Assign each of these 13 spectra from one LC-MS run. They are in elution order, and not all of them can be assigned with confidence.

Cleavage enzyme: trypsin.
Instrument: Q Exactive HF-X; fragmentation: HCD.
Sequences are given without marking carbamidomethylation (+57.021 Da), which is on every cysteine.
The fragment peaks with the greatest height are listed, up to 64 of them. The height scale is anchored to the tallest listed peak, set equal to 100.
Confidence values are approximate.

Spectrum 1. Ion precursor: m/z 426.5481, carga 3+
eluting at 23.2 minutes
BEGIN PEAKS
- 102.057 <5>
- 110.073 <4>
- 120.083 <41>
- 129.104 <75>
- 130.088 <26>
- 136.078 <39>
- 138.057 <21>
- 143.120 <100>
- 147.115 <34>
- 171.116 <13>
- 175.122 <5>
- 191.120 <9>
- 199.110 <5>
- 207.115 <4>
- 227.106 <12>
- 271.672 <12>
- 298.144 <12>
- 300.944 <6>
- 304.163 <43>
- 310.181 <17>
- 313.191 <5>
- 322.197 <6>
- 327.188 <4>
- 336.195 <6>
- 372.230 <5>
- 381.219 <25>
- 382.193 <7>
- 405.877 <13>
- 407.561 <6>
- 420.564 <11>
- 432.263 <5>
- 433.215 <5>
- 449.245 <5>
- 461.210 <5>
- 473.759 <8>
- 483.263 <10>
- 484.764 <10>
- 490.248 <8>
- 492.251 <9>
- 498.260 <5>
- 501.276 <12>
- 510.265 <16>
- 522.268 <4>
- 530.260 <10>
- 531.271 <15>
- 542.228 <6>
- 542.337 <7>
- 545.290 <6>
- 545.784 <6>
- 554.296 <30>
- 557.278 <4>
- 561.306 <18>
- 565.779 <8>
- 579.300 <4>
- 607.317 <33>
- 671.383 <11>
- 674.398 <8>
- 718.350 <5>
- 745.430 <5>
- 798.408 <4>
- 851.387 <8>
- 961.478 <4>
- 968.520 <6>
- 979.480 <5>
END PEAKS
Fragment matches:
mz,ion
110.073,immonium H
120.083,immonium F
175.122,y1+
191.120,a2+
498.260,y9-CH4SO++
530.260,y9++
565.779,y10++
579.300,y5+
First choice: FASQQHGSM[Oxidation]IR
Confidence: good
Molecular formula: C53H84N18O17S
Calculated monoisotopic mass: 1276.5983 Da
Precursor error: +18.9 ppm
Cleavages seen: 4 of 10
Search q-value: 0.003

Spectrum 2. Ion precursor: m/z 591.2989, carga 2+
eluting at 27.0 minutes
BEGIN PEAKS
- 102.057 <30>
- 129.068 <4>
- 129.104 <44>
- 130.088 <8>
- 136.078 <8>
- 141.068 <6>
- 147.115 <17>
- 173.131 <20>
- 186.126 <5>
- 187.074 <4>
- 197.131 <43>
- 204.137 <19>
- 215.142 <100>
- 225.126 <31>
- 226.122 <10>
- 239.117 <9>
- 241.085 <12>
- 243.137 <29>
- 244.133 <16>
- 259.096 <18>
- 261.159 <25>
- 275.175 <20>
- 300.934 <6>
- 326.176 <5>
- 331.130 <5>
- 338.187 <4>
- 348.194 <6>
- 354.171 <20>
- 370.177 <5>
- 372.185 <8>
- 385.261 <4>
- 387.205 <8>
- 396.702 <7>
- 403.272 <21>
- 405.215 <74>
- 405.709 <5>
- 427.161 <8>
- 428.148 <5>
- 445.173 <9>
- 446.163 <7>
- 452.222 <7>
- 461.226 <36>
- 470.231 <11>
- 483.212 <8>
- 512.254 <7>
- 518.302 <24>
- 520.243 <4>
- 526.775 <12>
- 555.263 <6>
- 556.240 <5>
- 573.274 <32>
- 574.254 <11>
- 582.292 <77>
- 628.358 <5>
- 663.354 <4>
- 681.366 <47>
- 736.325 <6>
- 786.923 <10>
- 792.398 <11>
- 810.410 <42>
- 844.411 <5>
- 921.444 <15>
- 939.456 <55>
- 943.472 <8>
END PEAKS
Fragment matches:
mz,ion
102.057,a1+
129.068,AG internal
129.104,y1-H2O+
130.088,y1-NH3+
136.078,immonium Y
147.115,y1+
186.126,y2-H2O+
204.137,y2+
215.142,a2+
225.126,b2-H2O+
241.085,EE-H2O internal
243.137,b2+
244.133,DK internal
259.096,EE internal
275.175,y3+
354.171,b3-H2O+
372.185,b3+
385.261,y4-H2O+
396.702,y7-H2O++
403.272,y4+
405.709,y7++
461.226,y8-H2O++
470.231,y8++
483.212,b4-H2O+
518.302,y5+
526.775,y9++
582.292,precursor-H2O++
663.354,y6-H2O+
681.366,y6+
792.398,y7-H2O+
810.410,y7+
921.444,y8-H2O+
939.456,y8+
First choice: ELEEYDKAGK
Confidence: firm
Molecular formula: C51H80N12O20
Calculated monoisotopic mass: 1180.5612 Da
Precursor error: +18.7 ppm
Cleavages seen: 9 of 9
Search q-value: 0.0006

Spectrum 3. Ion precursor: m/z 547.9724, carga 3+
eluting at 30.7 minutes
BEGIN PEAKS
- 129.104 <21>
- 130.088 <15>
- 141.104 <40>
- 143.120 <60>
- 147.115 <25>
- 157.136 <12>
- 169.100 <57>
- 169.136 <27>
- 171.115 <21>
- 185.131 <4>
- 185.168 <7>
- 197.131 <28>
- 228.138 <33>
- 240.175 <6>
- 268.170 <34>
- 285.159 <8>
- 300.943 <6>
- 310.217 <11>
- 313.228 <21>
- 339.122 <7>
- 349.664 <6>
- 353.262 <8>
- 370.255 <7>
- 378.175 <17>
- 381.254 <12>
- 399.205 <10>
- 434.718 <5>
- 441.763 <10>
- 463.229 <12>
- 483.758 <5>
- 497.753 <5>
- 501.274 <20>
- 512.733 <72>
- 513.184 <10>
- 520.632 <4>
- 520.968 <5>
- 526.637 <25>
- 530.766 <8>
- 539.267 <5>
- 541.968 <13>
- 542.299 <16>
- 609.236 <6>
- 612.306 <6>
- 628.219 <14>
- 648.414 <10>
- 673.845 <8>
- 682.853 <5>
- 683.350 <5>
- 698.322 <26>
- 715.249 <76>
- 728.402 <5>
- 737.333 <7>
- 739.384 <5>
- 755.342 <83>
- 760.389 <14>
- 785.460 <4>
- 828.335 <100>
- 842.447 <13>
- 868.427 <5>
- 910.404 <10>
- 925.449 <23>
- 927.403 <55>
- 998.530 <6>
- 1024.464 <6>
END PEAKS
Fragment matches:
mz,ion
129.104,y1-H2O+
130.088,y1-NH3+
147.115,y1+
441.763,y8++
497.753,b8++
526.637,precursor-CH4SO+++
541.968,precursor-H2O+++
542.299,precursor-NH3+++
682.853,b12-H2O++
683.350,b12-H2O++ isotope
760.389,b6+
785.460,y7+
First choice: RQM[Oxidation]ITNPHTISSIK
Confidence: good
Molecular formula: C69H120N22O22S
Calculated monoisotopic mass: 1640.8668 Da
Precursor error: +17.4 ppm
Cleavages seen: 4 of 13
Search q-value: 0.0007

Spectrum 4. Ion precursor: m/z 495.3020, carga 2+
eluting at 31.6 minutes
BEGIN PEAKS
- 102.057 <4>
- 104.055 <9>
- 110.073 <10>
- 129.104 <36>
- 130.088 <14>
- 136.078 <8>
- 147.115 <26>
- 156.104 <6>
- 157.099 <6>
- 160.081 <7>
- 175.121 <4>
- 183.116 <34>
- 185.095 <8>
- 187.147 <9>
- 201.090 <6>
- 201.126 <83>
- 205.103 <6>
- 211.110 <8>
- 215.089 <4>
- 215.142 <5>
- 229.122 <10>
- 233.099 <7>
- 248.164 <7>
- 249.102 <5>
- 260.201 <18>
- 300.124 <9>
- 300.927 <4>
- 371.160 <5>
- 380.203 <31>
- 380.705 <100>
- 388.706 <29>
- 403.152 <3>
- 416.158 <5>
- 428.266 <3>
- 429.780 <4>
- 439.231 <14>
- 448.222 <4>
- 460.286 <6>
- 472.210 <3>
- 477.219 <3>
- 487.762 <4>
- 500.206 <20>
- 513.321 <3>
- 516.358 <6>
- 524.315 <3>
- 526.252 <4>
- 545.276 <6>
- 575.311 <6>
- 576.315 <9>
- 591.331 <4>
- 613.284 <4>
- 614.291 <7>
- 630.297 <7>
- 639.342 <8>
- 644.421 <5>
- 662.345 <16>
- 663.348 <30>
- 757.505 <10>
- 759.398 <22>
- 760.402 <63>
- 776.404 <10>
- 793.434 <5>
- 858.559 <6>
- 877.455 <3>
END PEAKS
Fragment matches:
mz,ion
104.055,immonium M
129.104,y1-H2O+
130.088,y1-NH3+
147.115,y1+
205.103,a2+
215.089,b2-H2O+
233.099,b2+
429.780,y8++
516.358,y5+
644.421,y6+
757.505,y7+
858.559,y8+
First choice: MTLQAGIKK
Confidence: good
Molecular formula: C43H80N12O12S
Calculated monoisotopic mass: 988.5739 Da
Precursor error: +15.7 ppm
Cleavages seen: 5 of 8
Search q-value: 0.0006
Apparently also in the isolation window: EVPSDAEIK [z=2] - b2+ 229.122, y2+ 260.201, y4+ 460.286, y5+ 575.311, y6+ 662.345, y7+ 759.398

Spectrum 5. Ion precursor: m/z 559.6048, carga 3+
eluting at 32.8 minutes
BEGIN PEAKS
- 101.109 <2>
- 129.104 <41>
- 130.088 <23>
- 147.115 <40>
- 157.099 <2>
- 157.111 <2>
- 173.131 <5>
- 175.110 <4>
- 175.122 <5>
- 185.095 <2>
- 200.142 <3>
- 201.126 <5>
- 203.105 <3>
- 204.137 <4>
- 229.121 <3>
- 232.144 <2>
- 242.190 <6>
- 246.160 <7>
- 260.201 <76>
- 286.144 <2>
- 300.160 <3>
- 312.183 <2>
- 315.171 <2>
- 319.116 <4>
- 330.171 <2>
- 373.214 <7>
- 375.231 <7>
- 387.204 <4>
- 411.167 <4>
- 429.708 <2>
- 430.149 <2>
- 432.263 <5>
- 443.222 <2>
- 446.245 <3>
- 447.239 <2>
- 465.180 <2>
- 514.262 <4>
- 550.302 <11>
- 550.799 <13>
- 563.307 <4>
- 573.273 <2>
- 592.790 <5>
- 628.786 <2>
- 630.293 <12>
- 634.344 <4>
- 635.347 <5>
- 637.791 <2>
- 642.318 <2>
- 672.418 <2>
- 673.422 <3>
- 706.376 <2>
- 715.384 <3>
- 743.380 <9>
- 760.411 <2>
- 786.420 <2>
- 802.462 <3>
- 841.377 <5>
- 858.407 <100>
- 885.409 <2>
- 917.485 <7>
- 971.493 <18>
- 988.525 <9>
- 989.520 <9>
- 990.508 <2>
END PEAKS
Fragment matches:
mz,ion
157.111,y1-H2O+
175.110,a2+
175.122,y1+
185.095,b2-H2O+
203.105,b2+
286.144,b3-H2O+
312.183,y2+
443.222,y3+
514.262,y4+
573.273,y9++
628.786,y10-H2O++
637.791,y10++
642.318,y5+
885.409,y7+
First choice: TTTVEIM[Oxidation]DQQAMHR
Confidence: good
Molecular formula: C67H113N21O25S2
Calculated monoisotopic mass: 1675.7658 Da
Precursor error: +16.0 ppm
Cleavages seen: 9 of 13
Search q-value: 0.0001

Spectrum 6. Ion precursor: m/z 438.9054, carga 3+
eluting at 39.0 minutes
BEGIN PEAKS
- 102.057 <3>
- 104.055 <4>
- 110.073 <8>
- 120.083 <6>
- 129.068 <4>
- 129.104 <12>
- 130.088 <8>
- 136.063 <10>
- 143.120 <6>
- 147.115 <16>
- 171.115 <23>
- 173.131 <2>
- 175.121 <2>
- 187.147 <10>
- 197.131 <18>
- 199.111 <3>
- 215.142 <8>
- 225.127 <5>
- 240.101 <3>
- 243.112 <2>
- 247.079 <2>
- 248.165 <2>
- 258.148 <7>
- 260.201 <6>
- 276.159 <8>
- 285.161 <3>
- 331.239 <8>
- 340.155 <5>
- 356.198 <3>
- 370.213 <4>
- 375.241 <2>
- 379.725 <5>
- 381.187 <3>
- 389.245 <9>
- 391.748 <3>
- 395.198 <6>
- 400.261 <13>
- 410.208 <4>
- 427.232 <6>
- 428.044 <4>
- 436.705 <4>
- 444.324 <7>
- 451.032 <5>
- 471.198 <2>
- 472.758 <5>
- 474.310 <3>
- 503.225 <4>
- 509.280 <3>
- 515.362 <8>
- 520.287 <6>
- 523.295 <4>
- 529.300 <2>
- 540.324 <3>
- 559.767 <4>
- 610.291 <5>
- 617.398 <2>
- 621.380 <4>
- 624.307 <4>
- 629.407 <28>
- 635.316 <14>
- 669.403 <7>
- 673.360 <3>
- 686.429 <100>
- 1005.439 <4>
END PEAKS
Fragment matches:
mz,ion
102.057,a1+
110.073,immonium H
120.083,immonium F
175.121,y1+
240.101,b2-H2O+
375.241,y3+
379.725,y6++
410.208,b4-H2O+
472.758,y8++
474.310,y4+
529.300,y9++
621.380,y5+
First choice: EQLGEHFVVTR
Confidence: good
Molecular formula: C58H91N17O18
Calculated monoisotopic mass: 1313.6728 Da
Precursor error: +16.4 ppm
Cleavages seen: 7 of 10
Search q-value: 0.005

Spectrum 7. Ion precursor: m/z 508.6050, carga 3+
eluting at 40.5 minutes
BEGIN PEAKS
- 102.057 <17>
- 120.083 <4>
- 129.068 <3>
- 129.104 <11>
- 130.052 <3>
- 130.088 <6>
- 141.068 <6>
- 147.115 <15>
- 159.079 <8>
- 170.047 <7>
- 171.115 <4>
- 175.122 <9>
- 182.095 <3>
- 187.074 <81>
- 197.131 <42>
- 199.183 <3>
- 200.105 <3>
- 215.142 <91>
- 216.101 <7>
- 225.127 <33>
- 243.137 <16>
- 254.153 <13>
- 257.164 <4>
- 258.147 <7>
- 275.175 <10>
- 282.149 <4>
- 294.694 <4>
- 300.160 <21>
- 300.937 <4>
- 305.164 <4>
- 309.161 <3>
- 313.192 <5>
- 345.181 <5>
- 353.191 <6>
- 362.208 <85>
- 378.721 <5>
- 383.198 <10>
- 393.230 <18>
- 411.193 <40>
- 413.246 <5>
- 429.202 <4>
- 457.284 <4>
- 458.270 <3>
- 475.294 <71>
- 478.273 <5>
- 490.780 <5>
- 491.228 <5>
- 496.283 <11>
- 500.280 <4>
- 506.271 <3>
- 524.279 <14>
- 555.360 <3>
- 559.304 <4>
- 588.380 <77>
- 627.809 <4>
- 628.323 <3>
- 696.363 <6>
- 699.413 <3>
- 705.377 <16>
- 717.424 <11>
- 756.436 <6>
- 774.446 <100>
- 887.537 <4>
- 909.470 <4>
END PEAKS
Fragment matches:
mz,ion
171.115,b2+
175.122,y1+
559.304,y6+
627.809,y12++
696.363,y7+
909.470,y9+
First choice: LGVDMVNVHAAGGQR
Confidence: fair

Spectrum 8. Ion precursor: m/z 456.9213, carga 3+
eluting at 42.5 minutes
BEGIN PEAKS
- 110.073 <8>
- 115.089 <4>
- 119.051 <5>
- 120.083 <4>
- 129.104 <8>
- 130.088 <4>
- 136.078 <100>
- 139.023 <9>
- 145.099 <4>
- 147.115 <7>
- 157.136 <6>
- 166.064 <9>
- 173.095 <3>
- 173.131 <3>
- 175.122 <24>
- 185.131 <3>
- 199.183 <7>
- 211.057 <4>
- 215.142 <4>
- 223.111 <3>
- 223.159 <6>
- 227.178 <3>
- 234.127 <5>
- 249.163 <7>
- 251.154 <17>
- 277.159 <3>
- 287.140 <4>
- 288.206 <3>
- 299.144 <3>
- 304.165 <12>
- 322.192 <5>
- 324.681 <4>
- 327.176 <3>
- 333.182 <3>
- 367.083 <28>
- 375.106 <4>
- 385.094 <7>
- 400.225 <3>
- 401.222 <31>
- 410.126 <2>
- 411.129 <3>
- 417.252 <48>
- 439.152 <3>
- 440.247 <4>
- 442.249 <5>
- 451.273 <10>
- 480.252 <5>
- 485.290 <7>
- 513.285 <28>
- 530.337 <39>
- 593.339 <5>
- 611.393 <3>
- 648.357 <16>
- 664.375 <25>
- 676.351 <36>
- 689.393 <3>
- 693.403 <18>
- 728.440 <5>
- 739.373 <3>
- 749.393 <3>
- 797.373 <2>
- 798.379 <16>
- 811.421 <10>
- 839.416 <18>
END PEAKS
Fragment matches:
mz,ion
120.083,b2-NH3++
136.078,immonium Y
175.122,y1+
199.183,II-CO internal
227.178,II internal
249.163,YI-CO internal
277.159,YI internal
287.140,y2-NH3+
304.165,y2+
400.225,y3-NH3+
417.252,y3+
442.249,b4+
485.290,a5+
513.285,b5+
530.337,y4+
648.357,a6+
676.351,b6+
693.403,y5+
811.421,a7+
839.416,b7+
First choice: VRDAAYYIIER
Confidence: firm
Molecular formula: C62H97N17O18
Calculated monoisotopic mass: 1367.7197 Da
Precursor error: +16.3 ppm
Cleavages seen: 7 of 10
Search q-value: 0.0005

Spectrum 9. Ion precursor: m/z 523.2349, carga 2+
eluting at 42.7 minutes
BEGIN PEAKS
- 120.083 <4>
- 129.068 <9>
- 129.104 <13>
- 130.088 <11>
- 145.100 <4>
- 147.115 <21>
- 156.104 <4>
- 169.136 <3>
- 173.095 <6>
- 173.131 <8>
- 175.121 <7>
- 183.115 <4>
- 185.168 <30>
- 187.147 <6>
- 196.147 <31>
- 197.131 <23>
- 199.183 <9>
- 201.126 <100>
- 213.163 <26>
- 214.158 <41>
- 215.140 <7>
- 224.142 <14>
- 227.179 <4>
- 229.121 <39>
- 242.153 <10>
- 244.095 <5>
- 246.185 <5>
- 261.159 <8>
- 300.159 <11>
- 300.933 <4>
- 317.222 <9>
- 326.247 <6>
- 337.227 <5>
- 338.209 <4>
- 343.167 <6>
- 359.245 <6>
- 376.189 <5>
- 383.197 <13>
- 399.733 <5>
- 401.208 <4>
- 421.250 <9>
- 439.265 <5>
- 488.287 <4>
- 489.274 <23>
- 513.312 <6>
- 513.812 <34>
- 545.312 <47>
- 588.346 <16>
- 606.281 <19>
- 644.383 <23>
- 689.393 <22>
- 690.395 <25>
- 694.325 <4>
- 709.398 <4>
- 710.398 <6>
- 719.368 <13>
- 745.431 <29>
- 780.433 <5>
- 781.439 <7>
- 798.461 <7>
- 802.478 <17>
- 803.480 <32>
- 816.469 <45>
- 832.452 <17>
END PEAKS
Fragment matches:
mz,ion
120.083,immonium F
175.121,y1+
694.325,y6+
First choice: M[Oxidation]GFDFEAGR
Confidence: fair

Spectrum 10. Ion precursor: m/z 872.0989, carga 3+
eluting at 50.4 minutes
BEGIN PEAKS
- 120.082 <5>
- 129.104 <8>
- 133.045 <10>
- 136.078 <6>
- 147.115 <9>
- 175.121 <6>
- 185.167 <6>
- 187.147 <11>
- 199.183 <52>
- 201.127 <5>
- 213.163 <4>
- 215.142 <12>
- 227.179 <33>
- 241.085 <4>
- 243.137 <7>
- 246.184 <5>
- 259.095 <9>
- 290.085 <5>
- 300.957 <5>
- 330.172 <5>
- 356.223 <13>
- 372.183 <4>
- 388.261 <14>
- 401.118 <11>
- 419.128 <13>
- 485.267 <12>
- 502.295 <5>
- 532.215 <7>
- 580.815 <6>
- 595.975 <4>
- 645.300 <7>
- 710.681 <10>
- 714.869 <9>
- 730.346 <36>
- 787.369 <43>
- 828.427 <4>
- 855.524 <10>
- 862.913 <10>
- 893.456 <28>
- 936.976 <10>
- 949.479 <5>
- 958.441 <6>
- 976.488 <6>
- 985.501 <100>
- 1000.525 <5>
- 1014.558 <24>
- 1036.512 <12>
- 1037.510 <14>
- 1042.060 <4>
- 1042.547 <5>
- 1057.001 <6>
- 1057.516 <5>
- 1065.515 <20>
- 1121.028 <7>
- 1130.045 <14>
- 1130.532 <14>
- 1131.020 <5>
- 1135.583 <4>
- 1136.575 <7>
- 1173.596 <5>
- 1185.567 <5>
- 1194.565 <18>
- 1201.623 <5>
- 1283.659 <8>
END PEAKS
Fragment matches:
mz,ion
129.104,y1-H2O+
133.045,immonium C(cam)
147.115,y1+
199.183,a2+
215.142,IE-CO internal
227.179,b2+
241.085,EE-H2O internal
243.137,IE internal
246.184,y2+
259.095,EE internal
290.085,EC internal
356.223,b3+
372.183,IEE internal
388.261,y4+
401.118,EEC-H2O internal
419.128,EEC internal
485.267,b4+
532.215,IEEC internal
580.815,y11++
645.300,b5+
893.456,y17++
936.976,y18++
976.488,y19-H2O++
985.501,y19++
1057.001,y20-NH3++
1065.515,y20++
1121.028,y21-H2O++
1130.045,y21++
1194.565,y22++
First choice: LIEECPSPALNDDLRAEMGDAAVK
Confidence: good
Molecular formula: C109H180N30O40S2
Calculated monoisotopic mass: 2613.2415 Da
Precursor error: +12.8 ppm
Cleavages seen: 10 of 23
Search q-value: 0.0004

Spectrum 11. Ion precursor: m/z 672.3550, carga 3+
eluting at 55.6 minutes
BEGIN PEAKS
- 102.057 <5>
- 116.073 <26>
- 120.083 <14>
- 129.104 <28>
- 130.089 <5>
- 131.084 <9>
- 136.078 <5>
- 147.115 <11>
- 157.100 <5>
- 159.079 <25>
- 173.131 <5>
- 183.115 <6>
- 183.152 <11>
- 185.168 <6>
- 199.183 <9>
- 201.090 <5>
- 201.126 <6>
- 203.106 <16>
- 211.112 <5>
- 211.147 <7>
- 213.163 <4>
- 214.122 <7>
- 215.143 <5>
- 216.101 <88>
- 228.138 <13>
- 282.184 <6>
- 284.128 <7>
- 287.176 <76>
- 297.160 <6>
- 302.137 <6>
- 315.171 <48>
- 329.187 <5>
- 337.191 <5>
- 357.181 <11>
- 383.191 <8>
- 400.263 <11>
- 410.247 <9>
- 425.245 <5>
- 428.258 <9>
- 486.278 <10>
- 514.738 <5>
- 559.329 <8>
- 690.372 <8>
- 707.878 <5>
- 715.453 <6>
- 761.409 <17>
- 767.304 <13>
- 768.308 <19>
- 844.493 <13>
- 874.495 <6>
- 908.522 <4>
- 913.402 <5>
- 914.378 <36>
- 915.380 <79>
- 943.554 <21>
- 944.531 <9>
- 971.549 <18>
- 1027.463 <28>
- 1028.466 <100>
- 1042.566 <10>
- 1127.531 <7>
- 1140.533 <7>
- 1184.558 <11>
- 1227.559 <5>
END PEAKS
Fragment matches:
mz,ion
120.083,immonium F
130.089,y1-NH3+
147.115,y1+
211.112,b2-NH3+
228.138,b2+
329.187,a3+
357.181,b3+
707.878,y13++
First choice: LNELMNSAIAFHDAVIEK
Confidence: tentative

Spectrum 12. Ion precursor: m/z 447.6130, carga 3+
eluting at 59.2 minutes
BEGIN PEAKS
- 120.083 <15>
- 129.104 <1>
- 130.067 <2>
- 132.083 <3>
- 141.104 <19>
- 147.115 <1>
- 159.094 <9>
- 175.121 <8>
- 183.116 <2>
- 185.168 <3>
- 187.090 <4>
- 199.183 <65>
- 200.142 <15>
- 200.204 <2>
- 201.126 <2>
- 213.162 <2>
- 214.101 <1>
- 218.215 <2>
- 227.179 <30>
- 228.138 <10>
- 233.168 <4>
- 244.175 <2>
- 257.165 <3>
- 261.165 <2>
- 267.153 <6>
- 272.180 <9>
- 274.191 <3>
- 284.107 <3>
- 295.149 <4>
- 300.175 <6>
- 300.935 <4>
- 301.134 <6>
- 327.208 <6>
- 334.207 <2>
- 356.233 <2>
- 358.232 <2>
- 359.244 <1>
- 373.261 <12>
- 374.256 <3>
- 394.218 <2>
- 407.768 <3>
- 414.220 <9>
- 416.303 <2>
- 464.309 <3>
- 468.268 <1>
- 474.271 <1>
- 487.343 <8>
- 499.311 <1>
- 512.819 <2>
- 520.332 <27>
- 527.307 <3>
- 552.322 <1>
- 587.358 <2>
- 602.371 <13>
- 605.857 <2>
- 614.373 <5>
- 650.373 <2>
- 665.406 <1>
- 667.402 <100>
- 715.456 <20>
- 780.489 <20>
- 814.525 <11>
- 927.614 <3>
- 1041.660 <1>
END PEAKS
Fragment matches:
mz,ion
129.104,y1-H2O+
147.115,y1+
159.094,immonium W
200.142,y3-NH3++
244.175,y4++
272.180,a2+
300.175,b2+
327.208,NLV internal
358.232,y6++
407.768,y7++
414.220,b3+
416.303,y3+
464.309,y8++
487.343,y4+
499.311,a4+
512.819,y9-NH3++
527.307,b4+
602.371,y5+
605.857,y10-NH3++
614.373,y10++
715.456,y6+
814.525,y7+
927.614,y8+
1041.660,y9+
First choice: LWNLVLDALRK
Confidence: firm
Molecular formula: C63H105N17O15
Calculated monoisotopic mass: 1339.7976 Da
Precursor error: +14.6 ppm
Cleavages seen: 9 of 10
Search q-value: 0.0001

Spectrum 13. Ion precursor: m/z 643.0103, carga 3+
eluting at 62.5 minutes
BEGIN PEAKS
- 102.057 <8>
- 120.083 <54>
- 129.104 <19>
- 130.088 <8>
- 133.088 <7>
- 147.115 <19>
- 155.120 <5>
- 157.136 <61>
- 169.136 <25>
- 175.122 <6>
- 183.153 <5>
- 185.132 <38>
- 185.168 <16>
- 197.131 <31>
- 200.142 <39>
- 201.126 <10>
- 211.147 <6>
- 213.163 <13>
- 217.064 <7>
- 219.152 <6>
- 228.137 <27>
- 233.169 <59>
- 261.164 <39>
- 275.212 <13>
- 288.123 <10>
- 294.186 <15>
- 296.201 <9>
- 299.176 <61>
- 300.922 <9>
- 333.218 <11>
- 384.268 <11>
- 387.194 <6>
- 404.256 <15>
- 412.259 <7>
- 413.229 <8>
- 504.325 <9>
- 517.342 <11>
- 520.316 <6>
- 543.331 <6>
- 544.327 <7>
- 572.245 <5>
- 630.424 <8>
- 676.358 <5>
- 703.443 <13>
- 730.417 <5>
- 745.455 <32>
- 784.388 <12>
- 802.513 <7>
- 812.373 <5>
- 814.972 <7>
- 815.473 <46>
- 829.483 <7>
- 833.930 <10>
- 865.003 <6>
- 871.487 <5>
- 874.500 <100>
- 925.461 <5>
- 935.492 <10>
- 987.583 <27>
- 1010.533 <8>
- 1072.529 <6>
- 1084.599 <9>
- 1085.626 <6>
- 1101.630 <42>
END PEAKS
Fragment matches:
mz,ion
102.057,immonium E
120.083,immonium F
129.104,y1-H2O+
130.088,y1-NH3+
147.115,y1+
233.169,a2+
261.164,b2+
288.123,SEA internal
294.186,y2+
387.194,VSEA internal
504.325,y4+
676.358,y11++
784.388,y13++
833.930,y14++
935.492,y7+
1085.626,y9-CH4SO+
First choice: LFVSEAMTIFHM[Oxidation]PLFK
Confidence: good
Molecular formula: C92H139N19O22S2
Calculated monoisotopic mass: 1925.9783 Da
Precursor error: +15.9 ppm
Cleavages seen: 7 of 15
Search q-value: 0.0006
Apparently also in the isolation window: ALNIEDIIASVK [z=2] - b2+ 185.132, b3+ 299.176, y3+ 333.218, y4+ 404.256, b4+ 412.259, y5+ 517.342, y6+ 630.424, y7+ 745.455, y8+ 874.500, y9+ 987.583, y10+ 1101.630